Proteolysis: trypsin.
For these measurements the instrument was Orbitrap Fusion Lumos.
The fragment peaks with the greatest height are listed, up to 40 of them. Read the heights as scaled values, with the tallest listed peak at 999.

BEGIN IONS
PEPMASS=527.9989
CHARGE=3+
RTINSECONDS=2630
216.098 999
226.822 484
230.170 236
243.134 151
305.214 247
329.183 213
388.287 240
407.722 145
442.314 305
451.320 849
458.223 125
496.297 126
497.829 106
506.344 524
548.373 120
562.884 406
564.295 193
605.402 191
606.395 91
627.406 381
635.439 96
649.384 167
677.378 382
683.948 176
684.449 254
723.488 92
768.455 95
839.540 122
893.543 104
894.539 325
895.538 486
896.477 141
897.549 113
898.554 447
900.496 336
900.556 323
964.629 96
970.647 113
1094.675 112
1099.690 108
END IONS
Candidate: SQIEIQK(tmtpro)K(tmtpro)
How sure: almost certain, 99%
Modifications: a TMTpro tag on K7 and a TMTpro tag on K8 | Elemental formula: C58[13C]14H126N14[15N]4O20 | Monoisotopic mass: 1580.9747 Da | Precursor error: +0.1 ppm | Matched intensity: 45% | Cleavages seen: 6 of 7 | Source protein: OmpH protein (ompH, Q6MMX8) | Protein positions: 103-110 | Taxon: Bdellovibrio bacteriovorus | Neutral mass: 1580.975 Da | Residues the ladder does not order: S1-Q2
Peak assignments:
* 451.320 = y1 +K(tmtpro)
* 442.314 = y2 2+ +K(tmtpro)
* 506.344 = y3 2+ +Q
* 562.884 = y4 2+ +I
* 627.406 = y5 2+ +E
* 683.948 = y6 2+ +I
* 216.098 = b2 +SQ
* 329.183 = b3 +I
* 458.223 = b4 +E
* 497.829 = y3-NH3 2+
* 305.214 = tag ion
* 684.449 = y6 2+ isotope